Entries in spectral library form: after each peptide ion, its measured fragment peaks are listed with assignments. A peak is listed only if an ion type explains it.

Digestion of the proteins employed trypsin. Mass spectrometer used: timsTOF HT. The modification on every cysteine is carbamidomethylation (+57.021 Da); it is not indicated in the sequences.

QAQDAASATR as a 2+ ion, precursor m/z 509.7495
505.272 100 <y5>
691.337 96 <y7>
819.395 87 <y8>
434.236 62 <y4>
1018.493 55 <parent>
576.308 52 <y6>
890.432 34 <y9>
426.162 34 <b4-NH3>
801.380 26 <y8-H2O>
311.134 24 <b3-NH3>
347.205 16 <y3>
497.196 10 <b5-NH3>
328.159 8 <b3>
310.150 7 <b3-H2O>
802.378 7 <y8-H2O M+1>
425.182 5 <b4-H2O>
276.164 4 <y2>
558.300 4 <y6-H2O>
Reliability: 0.99

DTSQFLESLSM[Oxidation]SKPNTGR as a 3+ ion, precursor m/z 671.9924
1582.793 100 <y14>
1435.728 66 <y13>
1797.883 35 <y16>
661.821 33 <y12²⁺>
597.304 32 <y11²⁺>
1193.585 29 <y11>
1710.868 18 <y15>
1106.558 18 <y10>
544.284 15 <y5>
2013.957 13 <parent>
666.327 12 <parent-NH3³⁺>
1692.840 11 <y15-H2O>
692.319 9 <b6>
579.236 8 <b5>
497.237 6 <y9²⁺>
414.161 6 <b4-H2O>
Reliability: 0.99

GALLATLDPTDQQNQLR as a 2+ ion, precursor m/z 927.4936
1099.549 100 <y9>
755.432 83 <b8>
527.323 57 <b6>
622.391 54 <b7-H2O>
1214.574 50 <y10>
426.275 44 <b5>
737.420 26 <b8-H2O>
901.446 26 <y7>
640.393 23 <b7>
786.419 16 <y6>
658.363 15 <y5>
530.302 14 <y4>
750.370 14 <y13²⁺>
1594.833 13 <y14-H2O>
355.237 13 <b4>
1428.714 13 <y12>
398.278 12 <a5>
807.418 10 <y14²⁺ M+1>
1068.537 9 <b11>
806.919 9 <y14²⁺>
599.288 8 <y10-NH3²⁺>
641.333 7 <y5-NH3>
Reliability: 0.99

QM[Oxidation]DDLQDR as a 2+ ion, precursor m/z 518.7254
531.285 100 <y4>
646.314 89 <y5>
418.206 79 <y3>
489.129 70 <b4-NH3>
761.346 64 <y6>
1036.434 50 <parent>
290.146 22 <y2>
601.231 18 <b5-H2O>
509.707 16 <parent-H2O²⁺>
401.177 11 <y3-NH3>
Reliability: 0.99